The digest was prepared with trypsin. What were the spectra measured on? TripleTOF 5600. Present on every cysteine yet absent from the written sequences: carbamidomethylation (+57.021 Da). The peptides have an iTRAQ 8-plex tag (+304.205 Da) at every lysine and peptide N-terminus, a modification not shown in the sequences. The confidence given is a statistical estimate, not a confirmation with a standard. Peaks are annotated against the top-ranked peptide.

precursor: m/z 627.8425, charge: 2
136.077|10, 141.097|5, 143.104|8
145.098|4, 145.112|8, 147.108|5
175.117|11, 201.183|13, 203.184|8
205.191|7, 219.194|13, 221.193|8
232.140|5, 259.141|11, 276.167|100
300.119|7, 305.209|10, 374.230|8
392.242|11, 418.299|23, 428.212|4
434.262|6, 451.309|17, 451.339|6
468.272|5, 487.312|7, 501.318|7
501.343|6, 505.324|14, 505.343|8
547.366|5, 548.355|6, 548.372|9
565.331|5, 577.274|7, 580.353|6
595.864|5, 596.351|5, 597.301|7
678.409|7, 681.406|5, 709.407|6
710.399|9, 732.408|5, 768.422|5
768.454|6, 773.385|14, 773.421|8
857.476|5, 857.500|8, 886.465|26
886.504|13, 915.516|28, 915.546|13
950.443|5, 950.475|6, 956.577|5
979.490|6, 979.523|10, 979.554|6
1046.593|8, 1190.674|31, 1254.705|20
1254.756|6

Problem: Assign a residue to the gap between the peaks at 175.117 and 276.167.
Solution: The two peaks differ by 101.050; this matches threonine (T), residue mass 101.048.

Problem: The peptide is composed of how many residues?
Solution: 7 residues.

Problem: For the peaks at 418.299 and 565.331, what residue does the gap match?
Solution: The step is 147.032; methionine (M) with oxidation has residue mass 147.035 and matches it.

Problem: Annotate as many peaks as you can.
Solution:
mz,ion
175.12,y1 +R
276.17,y2 +T
577.27,y4 +WD
418.30,b1 +L
565.33,b2 +M(+15.99)
678.41,b3 +I
979.52,b5 +WD
259.14,y2-NH3

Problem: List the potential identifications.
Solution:
1. LM(+15.99)IWDTR 0.99

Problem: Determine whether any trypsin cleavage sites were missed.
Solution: The peptide contains none.

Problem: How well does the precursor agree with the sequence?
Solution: The calculated m/z is 627.8445, so the error is -3.2 ppm.

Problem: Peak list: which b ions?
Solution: b1, b2, b3 and b5.

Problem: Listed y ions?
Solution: y1, y2 and y4.